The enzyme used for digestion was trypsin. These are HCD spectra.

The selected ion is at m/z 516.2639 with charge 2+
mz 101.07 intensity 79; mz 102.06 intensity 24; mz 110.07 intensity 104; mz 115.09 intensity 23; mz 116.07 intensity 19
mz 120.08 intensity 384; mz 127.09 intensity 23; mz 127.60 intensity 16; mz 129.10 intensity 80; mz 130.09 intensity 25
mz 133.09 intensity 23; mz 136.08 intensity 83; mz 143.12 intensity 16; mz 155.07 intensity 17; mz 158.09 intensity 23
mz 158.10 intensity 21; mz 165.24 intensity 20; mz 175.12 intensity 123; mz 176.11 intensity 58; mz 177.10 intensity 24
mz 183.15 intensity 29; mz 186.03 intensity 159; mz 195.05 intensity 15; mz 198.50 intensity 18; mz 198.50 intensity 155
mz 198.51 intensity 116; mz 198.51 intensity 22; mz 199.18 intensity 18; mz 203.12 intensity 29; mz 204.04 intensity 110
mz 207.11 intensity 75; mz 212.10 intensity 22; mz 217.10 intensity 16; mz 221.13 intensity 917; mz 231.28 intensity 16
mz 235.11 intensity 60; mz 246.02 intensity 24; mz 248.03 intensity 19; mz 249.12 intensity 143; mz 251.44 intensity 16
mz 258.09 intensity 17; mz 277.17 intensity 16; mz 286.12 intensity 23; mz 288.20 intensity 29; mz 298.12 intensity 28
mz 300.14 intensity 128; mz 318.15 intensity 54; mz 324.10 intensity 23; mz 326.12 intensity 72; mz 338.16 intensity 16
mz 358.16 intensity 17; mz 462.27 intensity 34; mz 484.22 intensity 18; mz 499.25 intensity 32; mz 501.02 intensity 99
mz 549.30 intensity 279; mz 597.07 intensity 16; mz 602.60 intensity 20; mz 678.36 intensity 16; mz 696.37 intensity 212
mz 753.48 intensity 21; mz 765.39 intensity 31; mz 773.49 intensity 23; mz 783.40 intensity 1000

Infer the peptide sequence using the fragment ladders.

Precursor record: m/z 516.2639 | charge 2+ | neutral mass 1030.513 Da.

For the y series, read from the C-terminus and start from water plus a proton (19.018):
y1 175.12: +156.10 = R
y2 288.20: +113.08 = L/I
y4 462.27: +174.07 = possibly S + S
y5 549.30: +87.03 = S
y6 696.37: +147.07 = F
y7 783.40: +87.03 = S
Gap from the last y ion to MH+: 248.12 = maybe F + T; order not shown

The steps fix <gap 248.12>SFS<gap 174.07>LR, where a mass stands for residues that they leave open. Any L could be I.

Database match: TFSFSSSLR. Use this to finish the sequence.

TF weighs 248.116, for the gap of 248.12.
SS weighs 174.064, for the gap of 174.07.
Its calculated mass is 1030.508 Da, and the precursor gives 1030.513.

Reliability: 0.99
Peak labels: 120.08 F immonium | 158.09 y1-17 | 175.12 y1 | 207.11 int FS-28 | 217.10 int FS-18 | 221.13 a2 | 235.11 int FS | 249.12 b2 | 288.20 y2 | 318.15 b3-18 | 462.27 y4 | 549.30 y5 | 678.36 y6-18 | 696.37 y6 | 765.39 y7-18 | 783.40 y7